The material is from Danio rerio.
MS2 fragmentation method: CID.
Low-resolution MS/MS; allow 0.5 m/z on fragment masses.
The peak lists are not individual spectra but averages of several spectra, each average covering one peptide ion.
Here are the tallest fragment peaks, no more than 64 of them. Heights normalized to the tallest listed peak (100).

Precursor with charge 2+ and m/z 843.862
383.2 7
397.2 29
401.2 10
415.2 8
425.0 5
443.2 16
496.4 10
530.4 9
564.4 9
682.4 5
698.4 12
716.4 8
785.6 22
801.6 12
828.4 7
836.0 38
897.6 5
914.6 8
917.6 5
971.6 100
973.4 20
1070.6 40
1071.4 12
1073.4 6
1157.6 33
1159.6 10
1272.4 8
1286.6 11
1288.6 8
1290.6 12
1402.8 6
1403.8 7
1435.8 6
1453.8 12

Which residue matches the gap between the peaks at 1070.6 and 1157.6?
The step is 87.0; serine (S) has residue mass 87.0 and matches it.

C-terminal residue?
Lysine, K.

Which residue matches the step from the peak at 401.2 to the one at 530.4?
The distance between the peaks is 129.2, which fits the residue mass of glutamate (E), 129.0.

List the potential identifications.
SPTDESVGEC[Carbamidomethyl]EVYSK
Match confidence: almost certain, 99%

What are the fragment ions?
397.2 -> y3, 496.4 -> y4, 785.6 -> y6, 914.6 -> y7, 971.6 -> y8, 1070.6 -> y9, 1157.6 -> y10, 1286.6 -> y11, 401.2 -> b4, 530.4 -> b5, 716.4 -> b7, 1290.6 -> b12, 1453.8 -> b13, 897.6 -> y7-NH3, 383.2 -> b4-H2O, 698.4 -> b7-H2O, 1435.8 -> b13-H2O, 1071.4 -> y9 13C